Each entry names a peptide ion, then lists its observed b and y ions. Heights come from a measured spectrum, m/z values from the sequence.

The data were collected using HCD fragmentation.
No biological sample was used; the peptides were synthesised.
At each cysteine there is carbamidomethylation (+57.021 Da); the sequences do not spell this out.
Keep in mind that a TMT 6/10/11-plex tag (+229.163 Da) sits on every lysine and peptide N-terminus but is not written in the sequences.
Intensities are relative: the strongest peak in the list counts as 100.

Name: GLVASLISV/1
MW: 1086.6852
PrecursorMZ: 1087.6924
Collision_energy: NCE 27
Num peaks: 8
287.192 2 b1
400.276 11 b2
499.344 28 b3
570.381 31 b4
657.413 33 b5
770.497 68 b6
883.581 100 b7
970.613 30 b8

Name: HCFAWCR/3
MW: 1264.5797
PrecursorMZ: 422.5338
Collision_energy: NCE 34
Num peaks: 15
175.119 26 y1
184.118 19 b1^2+
261.118 2 y3^2+
264.134 47 b2^2+
335.150 33 y2
337.668 11 b3^2+
367.229 100 b1
373.186 3 b4^2+
521.229 60 y3
527.260 39 b2
592.266 64 y4
674.328 5 b3
739.334 16 y5
745.365 4 b4
899.365 3 y6

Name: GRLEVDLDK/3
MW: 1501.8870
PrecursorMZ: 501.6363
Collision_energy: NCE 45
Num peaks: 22
222.150 36 b2^2+
278.692 4 b3^2+
287.192 8 b1
343.213 50 b4^2+
376.276 88 y1
392.748 5 b5^2+
443.293 8 b2
450.261 100 b6^2+
491.303 49 y2
506.803 5 b7^2+
556.377 3 b3
564.317 24 b8^2+
604.387 34 y3
685.419 11 b4
719.414 24 y4
784.488 5 b5
818.482 8 y5
899.515 30 b6
947.525 4 y6
1012.599 2 b7
1060.609 2 y7
1127.626 7 b8

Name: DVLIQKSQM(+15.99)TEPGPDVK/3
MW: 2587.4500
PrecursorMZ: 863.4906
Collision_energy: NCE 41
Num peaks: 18
345.197 100 b1
376.276 44 y1
444.266 71 b2
475.344 53 y2
557.350 80 b3
578.379 7 b6^2+
590.371 8 y3
621.895 6 b7^2+
670.434 33 b4
685.924 5 b8^2+
687.424 15 y4
744.445 14 y5
798.492 17 b5
841.498 30 y6
970.541 4 y7
1071.588 1 y8
1155.750 1 b6
1242.782 1 b7